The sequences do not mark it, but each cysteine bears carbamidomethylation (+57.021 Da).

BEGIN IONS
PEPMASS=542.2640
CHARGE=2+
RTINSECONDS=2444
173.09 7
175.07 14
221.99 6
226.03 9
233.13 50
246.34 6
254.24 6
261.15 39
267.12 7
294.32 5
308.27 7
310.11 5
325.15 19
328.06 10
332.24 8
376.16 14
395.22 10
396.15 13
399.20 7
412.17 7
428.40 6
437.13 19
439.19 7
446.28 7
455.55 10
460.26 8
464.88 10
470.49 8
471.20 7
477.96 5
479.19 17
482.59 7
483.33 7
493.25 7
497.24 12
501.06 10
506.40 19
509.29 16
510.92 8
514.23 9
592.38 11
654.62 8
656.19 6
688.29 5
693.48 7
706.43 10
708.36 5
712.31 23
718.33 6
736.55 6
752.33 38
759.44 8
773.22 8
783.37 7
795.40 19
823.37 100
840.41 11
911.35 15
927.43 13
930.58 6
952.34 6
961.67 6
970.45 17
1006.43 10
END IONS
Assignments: 823.37 [y7]; 233.13 [a2]; 261.15 [b2]; 752.33 [y6]; 970.45 [y8]; 376.16 [y3]; 592.38 [y5]; 332.24 [b3]; 412.17 [y7^2+]; 952.34 [y8-18]; 708.36 [b6]
Putative peptide: IFACSETQK [0.99]
Calculated monoisotopic mass: 1082.5066 Da
Mass error: +6.3 ppm
Cleavages seen: 5 of 8
Precursor neutral mass: 1082.513 Da

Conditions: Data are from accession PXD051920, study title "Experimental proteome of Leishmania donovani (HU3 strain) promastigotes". The biological material was derived from Leishmania donovani. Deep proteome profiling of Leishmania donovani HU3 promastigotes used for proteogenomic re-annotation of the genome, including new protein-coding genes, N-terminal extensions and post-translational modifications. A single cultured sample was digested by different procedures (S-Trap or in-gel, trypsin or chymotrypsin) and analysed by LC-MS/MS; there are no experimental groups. Conditions of this sample: strain: HU3; material: promastigote cells; time: mid-logarithmic growth phase; medium: RPMI with 10% fetal bovine serum and hemin. The enzyme used for digestion was trypsin. Measurements were performed with LTQ Orbitrap Velos as the instrument. MS2 resolution: low (0.5 m/z tolerance).